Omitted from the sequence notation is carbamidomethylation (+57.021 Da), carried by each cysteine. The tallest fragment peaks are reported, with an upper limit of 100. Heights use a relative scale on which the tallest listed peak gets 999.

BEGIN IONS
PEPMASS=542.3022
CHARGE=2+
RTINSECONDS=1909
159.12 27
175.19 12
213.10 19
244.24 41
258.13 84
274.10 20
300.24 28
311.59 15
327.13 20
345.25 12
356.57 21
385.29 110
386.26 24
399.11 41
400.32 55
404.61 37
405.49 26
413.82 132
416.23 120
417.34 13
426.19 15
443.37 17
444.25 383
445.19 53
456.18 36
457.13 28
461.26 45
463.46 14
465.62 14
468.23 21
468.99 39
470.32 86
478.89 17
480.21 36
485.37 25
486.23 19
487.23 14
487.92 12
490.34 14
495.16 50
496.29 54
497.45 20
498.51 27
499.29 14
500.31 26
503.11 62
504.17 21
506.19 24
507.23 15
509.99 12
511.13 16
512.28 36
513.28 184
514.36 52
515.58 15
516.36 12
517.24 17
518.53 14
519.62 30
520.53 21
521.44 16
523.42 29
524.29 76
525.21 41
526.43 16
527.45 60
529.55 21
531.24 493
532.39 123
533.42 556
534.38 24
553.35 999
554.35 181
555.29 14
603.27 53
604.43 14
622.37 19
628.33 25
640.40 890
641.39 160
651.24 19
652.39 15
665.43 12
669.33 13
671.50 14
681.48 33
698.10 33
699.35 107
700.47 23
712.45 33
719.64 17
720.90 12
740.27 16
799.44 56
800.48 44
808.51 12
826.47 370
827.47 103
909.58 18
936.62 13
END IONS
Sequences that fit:
1. SGLWSPAPLR, 0.99
Modified residues: none; Calculated mass: 1082.5873 Da; Precursor mass error: +2.4 ppm; Matched intensity: 73%; Precursor neutral mass: 1082.590 Da
What each peak is: 159.12: imm W, 258.13: b3, 385.29: y3, 386.26: y3 M+1, 413.82: y7^2, 416.23: a4, 444.25: b4, 445.19: b4 M+1, 470.32: y8^2, 513.28: b5-18, 514.36: b5-18 M+1, 531.24: b5, 532.39: b5 M+1, 533.42: prec-18^2, 553.35: y5, 554.35: y5 M+1, 628.33: b6, 640.40: y6, 641.39: y6 M+1, 699.35: b7, 700.47: b7 M+1, 826.47: y7, 827.47: y7 M+1

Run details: Derived from Mycobacterium tuberculosis variant bovis BCG. The sample: strain: BCG; material: membrane vesicles; extract: SDS-PAGE in-gel tryptic digest. The peptides come from proteins digested with trypsin. The mass spectrometer was LTQ Orbitrap Velos Pro. Fragment masses are of low resolution, good to about 0.5 m/z.